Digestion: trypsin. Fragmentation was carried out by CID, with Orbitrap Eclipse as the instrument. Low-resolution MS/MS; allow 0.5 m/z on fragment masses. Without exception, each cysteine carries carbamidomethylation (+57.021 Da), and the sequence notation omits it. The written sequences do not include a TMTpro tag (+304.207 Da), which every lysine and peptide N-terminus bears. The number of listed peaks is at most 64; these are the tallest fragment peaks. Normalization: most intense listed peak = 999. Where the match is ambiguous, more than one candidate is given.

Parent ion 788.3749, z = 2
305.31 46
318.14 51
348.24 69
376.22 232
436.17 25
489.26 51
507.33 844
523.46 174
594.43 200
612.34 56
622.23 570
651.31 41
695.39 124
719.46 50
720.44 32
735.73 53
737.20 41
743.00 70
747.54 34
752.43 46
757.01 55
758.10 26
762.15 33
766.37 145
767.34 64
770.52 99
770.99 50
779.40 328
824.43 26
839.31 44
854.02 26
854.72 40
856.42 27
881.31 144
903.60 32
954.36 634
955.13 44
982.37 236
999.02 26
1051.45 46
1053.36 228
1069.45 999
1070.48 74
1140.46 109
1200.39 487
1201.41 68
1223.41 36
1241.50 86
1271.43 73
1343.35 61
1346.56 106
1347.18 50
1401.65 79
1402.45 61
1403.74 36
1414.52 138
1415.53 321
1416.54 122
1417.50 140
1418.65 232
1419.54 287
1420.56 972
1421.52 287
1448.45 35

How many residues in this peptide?
A total of 12 residues.

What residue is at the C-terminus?
R, arginine.

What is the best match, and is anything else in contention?
AFATGSDDATCR
Conf.: 0.99
Also possible: none

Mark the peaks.
318.14 [y2-NH3], 348.24 [a1], 376.22 [b1], 436.17 [y3], 489.26 [y4-H2O], 507.33 [y4], 523.46 [b2], 594.43 [b3], 622.23 [y5], 695.39 [b4], 737.20 [y6], 752.43 [b5], 779.40 [prec-H2O 2+], 824.43 [y7], 839.31 [b6], 881.31 [y8], 954.36 [b7], 982.37 [y9], 1051.45 [b8-H2O], 1053.36 [y10], 1069.45 [b8], 1070.48 [b8 isotope], 1140.46 [b9], 1200.39 [y11], 1201.41 [y11 isotope], 1241.50 [b10], 1401.65 [b11], 1402.45 [b11 isotope]

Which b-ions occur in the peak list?
b1, b2, b3, b4, b5, b6, b7, b8, b9, b10 and b11.

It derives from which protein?
Guanine nucleotide-binding protein subunit beta-4 (Gnb4, P29387), residues 240 to 251; number of other genes with the same peptide: 1.

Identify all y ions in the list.
y3, y4, y5, y6, y7, y8, y9, y10 and y11.